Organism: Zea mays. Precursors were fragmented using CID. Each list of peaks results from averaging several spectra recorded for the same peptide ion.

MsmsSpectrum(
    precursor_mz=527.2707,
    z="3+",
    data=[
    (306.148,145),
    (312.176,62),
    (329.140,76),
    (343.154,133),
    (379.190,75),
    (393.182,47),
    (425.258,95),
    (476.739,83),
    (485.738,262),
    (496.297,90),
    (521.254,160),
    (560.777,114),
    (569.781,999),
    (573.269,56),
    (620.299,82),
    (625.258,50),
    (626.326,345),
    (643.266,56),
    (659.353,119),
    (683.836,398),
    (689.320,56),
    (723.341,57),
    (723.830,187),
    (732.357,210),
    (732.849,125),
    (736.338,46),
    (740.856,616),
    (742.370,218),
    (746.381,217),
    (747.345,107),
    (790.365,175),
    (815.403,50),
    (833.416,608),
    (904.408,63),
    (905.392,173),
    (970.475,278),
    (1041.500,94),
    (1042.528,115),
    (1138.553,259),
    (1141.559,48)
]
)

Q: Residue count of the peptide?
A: Length: 14 residues.

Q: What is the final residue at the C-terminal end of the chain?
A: R = arginine.

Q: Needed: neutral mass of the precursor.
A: 1578.790 Da, the result of (m/z minus 1.00728) times 3.

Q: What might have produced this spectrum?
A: VNDLPAHSSYAIHR (firm)

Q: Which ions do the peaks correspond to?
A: [(312.18, "y2"), (425.26, "y3"), (496.30, "y4"), (659.35, "y5"), (746.38, "y6"), (833.42, "y7"), (970.48, "y8"), (485.74, "y8++"), (1041.50, "y9"), (521.25, "y9++"), (1138.55, "y10"), (569.78, "y10++"), (626.33, "y11++"), (683.84, "y12++"), (740.86, "y13++"), (329.14, "b3"), (815.40, "y7-H2O"), (476.74, "y8-H2O++"), (560.78, "y10-H2O++"), (732.36, "y13-NH3++"), (904.41, "b9-NH3"), (306.15, "internal PAH"), (343.15, "internal NDL"), (393.18, "internal PAHS"), (643.27, "internal PAHSSY"), (732.85, "y13-NH3++ isotope")]